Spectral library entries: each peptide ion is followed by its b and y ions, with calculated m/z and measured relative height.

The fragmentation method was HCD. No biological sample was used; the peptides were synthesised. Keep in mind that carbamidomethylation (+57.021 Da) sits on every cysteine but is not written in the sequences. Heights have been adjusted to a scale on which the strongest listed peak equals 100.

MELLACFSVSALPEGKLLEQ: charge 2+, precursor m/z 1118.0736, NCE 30
1) 147.076  11 [y1]
2) 261.090  76 [b2]
3) 276.119  6 [y2]
4) 374.174  73 [b3]
5) 389.203  2 [y3]
6) 487.258  14 [b4]
7) 502.287  3 [y4]
8) 558.296  15 [b5]
9) 630.382  6 [y5]
10) 687.404  23 [y6]
11) 718.326  9 [b6]
12) 816.446  7 [y7]
13) 865.395  4 [b7]
14) 913.499  100 [y8]
15) 1026.583  18 [y9]
16) 1051.495  3 [b9]
17) 1097.620  7 [y10]
18) 1138.527  2 [b10]
19) 1184.652  21 [y11]
20) 1283.721  6 [y12]
21) 1370.753  9 [y13]
22) 1517.821  8 [y14]
23) 1677.852  7 [y15]
24) 1748.889  6 [y16]

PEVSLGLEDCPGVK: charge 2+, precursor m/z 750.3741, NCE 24
1) 147.113  30 [y1]
2) 227.103  92 [b2]
3) 326.171  71 [b3]
4) 400.255  28 [y4]
5) 413.203  27 [b4]
6) 526.287  18 [b5]
7) 560.286  23 [y5]
8) 583.309  11 [b6]
9) 675.313  22 [y6]
10) 804.356  27 [y7]
11) 917.440  40 [y8]
12) 940.462  13 [b9]
13) 974.461  100 [y9]
14) 1087.545  28 [y10]
15) 1100.493  7 [b10]
16) 1174.577  57 [y11]
17) 1273.646  37 [y12]
18) 1402.688  8 [y13]

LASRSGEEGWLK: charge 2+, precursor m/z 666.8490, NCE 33
1) 147.113  73 [y1]
2) 185.128  8 [b2]
3) 260.197  60 [y2]
4) 428.262  6 [b4]
5) 444.215  6 [b9 2+]
6) 446.276  8 [y3]
7) 503.298  15 [y4]
8) 515.294  3 [b5]
9) 537.254  11 [b10 2+]
10) 572.315  1 [b6]
11) 574.788  5 [y10 2+]
12) 593.796  6 [b11 2+]
13) 610.307  6 [y11 2+]
14) 632.340  9 [y5]
15) 701.358  22 [b7]
16) 818.404  3 [y7]
17) 830.400  32 [b8]
18) 887.422  93 [b9]
19) 905.436  10 [y8]
20) 1073.501  100 [b10]
21) 1148.569  4 [y10]
22) 1186.585  44 [b11]
23) 1219.607  3 [y11]

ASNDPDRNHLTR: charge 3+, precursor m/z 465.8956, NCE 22
1) 159.076  18 [b2]
2) 175.119  2 [y1]
3) 263.658  2 [y4 2+]
4) 276.167  3 [y2]
5) 388.146  17 [b4]
6) 389.251  9 [y3]
7) 398.730  10 [y6 2+]
8) 456.244  1 [y7 2+]
9) 504.218  8 [b9 2+]
10) 504.770  95 [y8 2+]
11) 560.760  2 [b10 2+]
12) 562.284  26 [y9 2+]
13) 600.226  2 [b6]
14) 611.284  3 [b11 2+]
15) 619.305  100 [y10 2+]
16) 662.821  50 [y11 2+]